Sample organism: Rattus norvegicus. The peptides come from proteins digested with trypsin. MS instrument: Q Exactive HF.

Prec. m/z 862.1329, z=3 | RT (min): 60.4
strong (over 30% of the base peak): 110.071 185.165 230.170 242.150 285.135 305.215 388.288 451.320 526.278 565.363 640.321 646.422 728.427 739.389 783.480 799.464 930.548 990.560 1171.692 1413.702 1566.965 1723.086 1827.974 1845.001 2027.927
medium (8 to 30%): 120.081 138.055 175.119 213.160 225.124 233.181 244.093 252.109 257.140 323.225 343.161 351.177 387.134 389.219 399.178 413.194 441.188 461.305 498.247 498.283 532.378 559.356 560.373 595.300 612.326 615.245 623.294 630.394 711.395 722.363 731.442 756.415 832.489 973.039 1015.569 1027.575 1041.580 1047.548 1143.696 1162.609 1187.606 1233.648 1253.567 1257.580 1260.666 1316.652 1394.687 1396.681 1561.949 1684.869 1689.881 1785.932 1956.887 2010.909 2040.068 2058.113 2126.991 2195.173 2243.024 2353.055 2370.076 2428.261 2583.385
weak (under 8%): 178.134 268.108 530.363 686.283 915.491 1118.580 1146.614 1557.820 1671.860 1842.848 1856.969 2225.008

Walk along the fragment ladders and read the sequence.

The precursor, m/z 862.1329 with charge state 3+, has neutral mass 2583.377 Da.

y series, C-terminal end first, starting from the mass of water plus a proton (19.018):
y1 451.320: +432.302 = K(+304.21)
y2 565.363: +114.043 = N
y3 728.427: +163.064 = Y
y4 799.464: +71.037 = A
y6 1027.575: +228.111 = a gap (could be D + L/I, or E + V, or M + P, in either order)
y7 1187.606: +160.031 = C(+57.02)
y8 1316.652: +129.046 = E
y9 1413.702: +97.050 = P
Subtracting the last y ion from MH+: 1170.68 = a stretch that the mass alone does not identify

Stepping through the b ions from the N-terminus, beginning from a proton (1.007):
b2 242.150: +241.143 = a gap (could be L/I + Q, in either order)
b3 389.219: +147.069 = F
b4 526.278: +137.059 = H
b5 640.321: +114.043 = N
b6 739.389: +99.068 = V
b7 1171.692: +432.303 = K(+304.21)
b ion 1557.820: +386.128 = a stretch that the mass alone does not identify
b ion 1785.932: +228.112 = a gap (could be D + L/I, or E + V, or M + P, in either order)
b ion 1856.969: +71.037 = A
MH+ minus water minus the last b ion: 709.40 = a stretch that the mass alone does not identify

Combined: {241.143}FHNVK[+304.2071]PEC[+57.0215]{228.112}AYNK[+304.2071]. These steps give only the mass of each gap.

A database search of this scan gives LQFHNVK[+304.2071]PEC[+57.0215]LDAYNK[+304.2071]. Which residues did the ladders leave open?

241.143 Da is LQ, whose residues add up to 241.143.
228.112 Da is LD, whose residues add up to 228.111.
Total: 2583.376 Da calculated, 2583.377 Da from the precursor.

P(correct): 99%
Peak labels: 110.071 imm(H), 120.081 imm(F), 225.124 b2-NH3, 242.150 b2, 305.215 tag ion, 351.177 HNV internal, 387.134 PEC[+57.0215] internal, 389.219 b3, 399.178 FHN internal, 413.194 QFH internal, 451.320 y1, 498.247 FHNV internal, 498.283 a4, 526.278 b4, 565.363 y2, 612.326 a5, 615.245 PEC[+57.0215]LD internal, 623.294 b5-NH3, 640.321 b5, 646.422 NVK[+304.2071] internal, 686.283 PEC[+57.0215]LDA internal, 711.395 y3-NH3, 722.363 b6-NH3, 728.427 y3, 739.389 b6, 783.480 HNVK[+304.2071] internal, 799.464 y4, 973.039 y11++, 1027.575 y6, 1143.696 a7, 1171.692 b7, 1187.606 y7, 1316.652 y8, 1396.681 y9-NH3, 1413.702 y9, 1557.820 b10, 1785.932 b12, 1856.969 b13